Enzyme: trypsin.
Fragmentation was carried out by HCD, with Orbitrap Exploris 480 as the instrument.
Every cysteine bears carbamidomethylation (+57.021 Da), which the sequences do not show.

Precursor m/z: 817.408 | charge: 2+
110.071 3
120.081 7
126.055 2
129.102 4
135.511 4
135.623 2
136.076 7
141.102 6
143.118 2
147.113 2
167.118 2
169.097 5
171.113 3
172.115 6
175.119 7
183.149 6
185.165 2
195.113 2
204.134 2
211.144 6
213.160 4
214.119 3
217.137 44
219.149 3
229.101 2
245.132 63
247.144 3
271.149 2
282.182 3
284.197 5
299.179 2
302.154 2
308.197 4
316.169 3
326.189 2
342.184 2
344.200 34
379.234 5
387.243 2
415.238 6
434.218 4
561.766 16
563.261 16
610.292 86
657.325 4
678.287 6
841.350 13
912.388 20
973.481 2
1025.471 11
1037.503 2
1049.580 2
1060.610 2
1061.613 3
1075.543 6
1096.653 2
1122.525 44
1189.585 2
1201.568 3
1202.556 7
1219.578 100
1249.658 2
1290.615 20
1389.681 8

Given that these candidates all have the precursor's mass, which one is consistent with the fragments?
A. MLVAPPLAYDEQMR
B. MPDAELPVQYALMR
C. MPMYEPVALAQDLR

A, sequence MLVAPPLAYDEQMR. Matched b and y ions stand at 16 for A, 2 for B and 2 for C.

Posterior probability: 0.99
Fragment ions: 136.076 imm. Y, 141.102 internal AP-CO, 143.118 internal VA-CO, 167.118 internal PP-CO, 169.097 internal AP, 171.113 internal VA, 175.119 y1, 183.149 internal PL-CO, 185.165 internal LV-CO, 195.113 internal PP, 211.144 internal PL, 213.160 internal LV, 217.137 a2, 245.132 b2, 282.182 internal PLA, 284.197 internal LVA, 308.197 internal PPL, 326.189 b3-H2O, 344.200 b3, 379.234 internal APPL, 387.243 a4, 415.238 b4, 434.218 y3, 561.766 y9^2, 563.261 y4, 610.292 y10^2, 657.325 internal PPLAYD, 678.287 y5, 841.350 y6, 912.388 y7, 1025.471 y8, 1122.525 y9, 1201.568 y10-H2O, 1202.556 y10-NH3, 1219.578 y10, 1290.615 y11, 1389.681 y12